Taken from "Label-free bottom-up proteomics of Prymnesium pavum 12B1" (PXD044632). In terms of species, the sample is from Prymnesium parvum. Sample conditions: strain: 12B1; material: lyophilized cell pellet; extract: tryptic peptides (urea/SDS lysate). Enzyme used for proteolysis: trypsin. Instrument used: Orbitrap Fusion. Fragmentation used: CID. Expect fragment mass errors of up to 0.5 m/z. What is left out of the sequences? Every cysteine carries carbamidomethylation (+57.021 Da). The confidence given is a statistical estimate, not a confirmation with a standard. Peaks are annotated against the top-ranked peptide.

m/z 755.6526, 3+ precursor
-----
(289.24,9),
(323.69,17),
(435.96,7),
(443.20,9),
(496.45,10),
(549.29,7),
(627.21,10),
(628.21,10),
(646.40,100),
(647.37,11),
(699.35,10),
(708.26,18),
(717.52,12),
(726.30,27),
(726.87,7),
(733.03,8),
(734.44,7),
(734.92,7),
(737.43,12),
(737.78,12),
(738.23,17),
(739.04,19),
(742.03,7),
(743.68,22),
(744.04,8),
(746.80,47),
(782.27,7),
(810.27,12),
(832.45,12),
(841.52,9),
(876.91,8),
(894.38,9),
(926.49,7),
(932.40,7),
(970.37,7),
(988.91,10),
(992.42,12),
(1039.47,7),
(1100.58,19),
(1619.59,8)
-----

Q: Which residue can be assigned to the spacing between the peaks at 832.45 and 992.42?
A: The separation is 159.97, consistent with cysteine (C) with carbamidomethylation at residue mass 160.03.

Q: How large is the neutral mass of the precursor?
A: 2263.936 Da, the result of (m/z minus 1.00728) times 3.

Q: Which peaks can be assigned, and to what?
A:
mz,ion
289.24,y2
549.29,y4
646.40,y5
323.69,y5++
832.45,y7
992.42,y8
627.21,b5
726.30,b6
841.52,b7
970.37,b8
1619.59,b14
810.27,b14++
988.91,b17++
699.35,y6-H2O
708.26,b6-H2O or b12-H2O++
717.52,y6 or b12++
647.37,y5 iso1

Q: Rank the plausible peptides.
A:
1. VGYFCVDEDSTCDAPLFNR, probability 0.99

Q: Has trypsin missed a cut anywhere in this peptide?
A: Missed cleavages: none.

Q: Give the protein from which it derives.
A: glutamine--tRNA ligase (AB1Y20_008785, A0AB34ITD5), residues 671 to 689.

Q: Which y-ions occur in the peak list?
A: y2, y4, y5, y7 and y8.